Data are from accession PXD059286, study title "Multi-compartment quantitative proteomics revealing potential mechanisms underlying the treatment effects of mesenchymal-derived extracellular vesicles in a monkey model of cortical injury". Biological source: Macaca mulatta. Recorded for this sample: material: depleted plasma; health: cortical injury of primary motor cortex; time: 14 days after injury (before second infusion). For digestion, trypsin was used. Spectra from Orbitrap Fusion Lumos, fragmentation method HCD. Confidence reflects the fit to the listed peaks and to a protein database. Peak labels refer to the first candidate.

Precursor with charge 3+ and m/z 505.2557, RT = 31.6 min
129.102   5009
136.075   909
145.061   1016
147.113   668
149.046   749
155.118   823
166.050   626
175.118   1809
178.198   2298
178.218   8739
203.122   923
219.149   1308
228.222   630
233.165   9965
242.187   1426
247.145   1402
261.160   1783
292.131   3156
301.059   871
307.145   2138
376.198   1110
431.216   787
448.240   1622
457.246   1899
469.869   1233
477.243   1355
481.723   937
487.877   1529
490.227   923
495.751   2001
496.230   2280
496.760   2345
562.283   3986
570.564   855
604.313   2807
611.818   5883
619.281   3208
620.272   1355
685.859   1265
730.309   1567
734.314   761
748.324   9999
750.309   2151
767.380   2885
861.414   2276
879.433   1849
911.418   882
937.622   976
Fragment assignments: y1-H2O+ at 129.10, b2+ at 145.06, y1+ at 147.11, b3+ at 292.13, y2+ at 307.15, y7-H2O++ at 431.22, y8++ at 496.76, y9++ at 562.28, b11++ at 604.31, y10++ at 611.82, y7-H2O+ at 861.41, y7+ at 879.43
Candidate: SGFVMLSNKKDC(+57.02)K, probability 0.99
Modified residues: carbamidomethylation on C12; Elemental formula: C64H108N18O20S2; Calculated mass: 1512.7429 Da; Precursor mass error: +1.6 ppm; Explained intensity: 30%; Observed mass: 1512.745 Da; Order taken from the database: S1-G2, S7-D11